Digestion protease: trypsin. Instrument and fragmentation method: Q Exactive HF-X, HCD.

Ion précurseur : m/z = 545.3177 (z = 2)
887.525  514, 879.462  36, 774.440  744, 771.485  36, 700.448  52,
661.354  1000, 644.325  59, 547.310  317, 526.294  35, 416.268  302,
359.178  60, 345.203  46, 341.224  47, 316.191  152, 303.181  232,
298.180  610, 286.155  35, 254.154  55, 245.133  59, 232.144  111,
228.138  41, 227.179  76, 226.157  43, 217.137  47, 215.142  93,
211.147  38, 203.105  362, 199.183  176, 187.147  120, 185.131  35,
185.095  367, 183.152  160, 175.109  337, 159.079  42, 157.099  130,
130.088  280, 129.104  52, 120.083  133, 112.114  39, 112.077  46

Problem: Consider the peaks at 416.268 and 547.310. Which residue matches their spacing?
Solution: It works out to 131.042, which fits methionine (M) (residue mass 131.040).

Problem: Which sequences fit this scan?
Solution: TTLLNMLAGR - 99%

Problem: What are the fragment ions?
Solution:
| m/z | ion |
|---|---|
| 175.109 | a2 |
| 185.095 | b2-18 |
| 185.131 | internal LA |
| 187.147 | internal TL-28 |
| 199.183 | internal LL-28 |
| 203.105 | b2 |
| 215.142 | internal TL |
| 227.179 | internal LL |
| 228.138 | internal LN |
| 232.144 | y2 |
| 286.155 | y3-17 |
| 298.180 | b3-18 |
| 303.181 | y3 |
| 316.191 | b3 |
| 341.224 | internal LLN |
| 359.178 | internal LNM |
| 416.268 | y4 |
| 526.294 | b5-17 |
| 547.310 | y5 |
| 644.325 | y6-17 |
| 661.354 | y6 |
| 774.440 | y7 |
| 887.525 | y8 |

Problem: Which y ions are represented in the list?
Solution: y2, y3, y4, y5, y6, y7 and y8.

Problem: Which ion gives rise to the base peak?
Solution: Ion y6 is the peak at m/z 661.354: the last 6 residues (NMLAGR), charge 1+.

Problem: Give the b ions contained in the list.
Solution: b2 and b3.

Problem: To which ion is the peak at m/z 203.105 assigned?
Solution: m/z 203.105 is identified as b2, representing the first 2 residues (TT), charge 1+.